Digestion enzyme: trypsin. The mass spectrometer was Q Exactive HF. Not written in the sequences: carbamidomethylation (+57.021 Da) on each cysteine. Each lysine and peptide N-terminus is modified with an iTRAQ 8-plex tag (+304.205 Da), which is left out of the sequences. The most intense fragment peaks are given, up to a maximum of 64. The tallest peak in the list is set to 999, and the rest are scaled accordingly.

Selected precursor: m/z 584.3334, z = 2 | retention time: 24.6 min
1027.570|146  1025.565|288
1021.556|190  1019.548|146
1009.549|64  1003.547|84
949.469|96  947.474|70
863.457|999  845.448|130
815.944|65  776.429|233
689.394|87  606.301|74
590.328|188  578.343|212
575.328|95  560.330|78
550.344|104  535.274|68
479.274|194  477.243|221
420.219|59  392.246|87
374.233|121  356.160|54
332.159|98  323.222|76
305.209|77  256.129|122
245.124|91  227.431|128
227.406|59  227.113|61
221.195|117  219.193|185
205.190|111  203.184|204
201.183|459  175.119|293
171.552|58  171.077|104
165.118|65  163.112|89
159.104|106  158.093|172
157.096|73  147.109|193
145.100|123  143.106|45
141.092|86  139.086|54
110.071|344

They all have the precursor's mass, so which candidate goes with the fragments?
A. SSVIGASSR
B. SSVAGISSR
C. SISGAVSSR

A

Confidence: firm, 99%
Peak labels: y1-NH3 (158.093) | y1 (175.119) | y2-NH3 (245.124) | y3-NH3 (332.159) | b1 (392.246) | y4 (420.219) | y5 (477.243) | b2 (479.274) | a3 (550.344) | b3-H2O (560.330) | precursor-H2O^2 (575.328) | b3 (578.343) | y6 (590.328) | y7 (689.394) | y8 (776.429)